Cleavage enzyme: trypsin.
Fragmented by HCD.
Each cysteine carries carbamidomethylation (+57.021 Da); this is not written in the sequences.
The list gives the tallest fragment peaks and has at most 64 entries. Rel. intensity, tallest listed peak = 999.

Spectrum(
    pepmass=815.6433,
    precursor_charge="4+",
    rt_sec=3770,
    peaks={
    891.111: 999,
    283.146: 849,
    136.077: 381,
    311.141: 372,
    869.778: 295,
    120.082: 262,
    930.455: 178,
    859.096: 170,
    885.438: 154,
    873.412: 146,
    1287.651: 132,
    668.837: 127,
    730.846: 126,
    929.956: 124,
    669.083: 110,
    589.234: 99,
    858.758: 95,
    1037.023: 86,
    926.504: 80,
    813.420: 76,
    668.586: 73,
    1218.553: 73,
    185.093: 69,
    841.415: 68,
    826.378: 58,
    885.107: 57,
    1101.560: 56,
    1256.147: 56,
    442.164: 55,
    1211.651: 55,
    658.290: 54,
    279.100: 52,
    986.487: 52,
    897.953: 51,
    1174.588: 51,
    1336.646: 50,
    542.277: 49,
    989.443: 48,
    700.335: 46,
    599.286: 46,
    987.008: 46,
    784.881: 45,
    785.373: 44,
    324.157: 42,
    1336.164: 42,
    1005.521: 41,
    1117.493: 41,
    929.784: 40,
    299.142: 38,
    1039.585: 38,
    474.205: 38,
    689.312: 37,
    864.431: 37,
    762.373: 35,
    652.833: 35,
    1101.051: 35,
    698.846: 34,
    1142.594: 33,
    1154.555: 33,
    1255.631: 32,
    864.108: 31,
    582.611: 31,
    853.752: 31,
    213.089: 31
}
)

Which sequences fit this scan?
FYYDPPEFQTIIIGDNKTQYHM[+15.9949]GYFR (very strong)

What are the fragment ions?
[(891.111, "y22(3+)"), (283.146, "a2"), (136.077, "immonium Y"), (311.141, "b2"), (120.082, "immonium F"), (930.455, "y15(2+)+i"), (859.096, "y21(3+)+i"), (873.412, "y14(2+)"), (730.846, "y11(2+)"), (929.956, "y15(2+)"), (589.234, "b4"), (858.758, "y21(3+)"), (1037.023, "y17(2+)"), (1218.553, "y9"), (185.093, "int DP-28"), (841.415, "y14-64(2+)"), (826.378, "y6"), (1101.560, "y18(2+)+i"), (442.164, "int YYD"), (279.100, "int YD"), (897.953, "y15-64(2+)"), (1174.588, "y19(2+)"), (542.277, "y4"), (989.443, "y7"), (700.335, "int PPEFQT"), (599.286, "int PPEFQ"), (324.157, "int PPE"), (1336.164, "y22(2+)"), (1117.493, "y8"), (474.205, "b3"), (689.312, "y5"), (762.373, "y6-64"), (1101.051, "y18(2+)"), (698.846, "y11-64(2+)"), (1142.594, "y19-64(2+)"), (582.611, "y14(3+)"), (213.089, "int DP")]

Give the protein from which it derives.
Histone PARylation factor 1 (HPF1, Q9NWY4), residues 108 to 133.

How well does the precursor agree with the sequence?
We calculate m/z 815.6353, so the error is +9.8 ppm.

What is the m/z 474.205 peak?
m/z 474.205 is b3: the first 3 residues (FYY), charge 1+.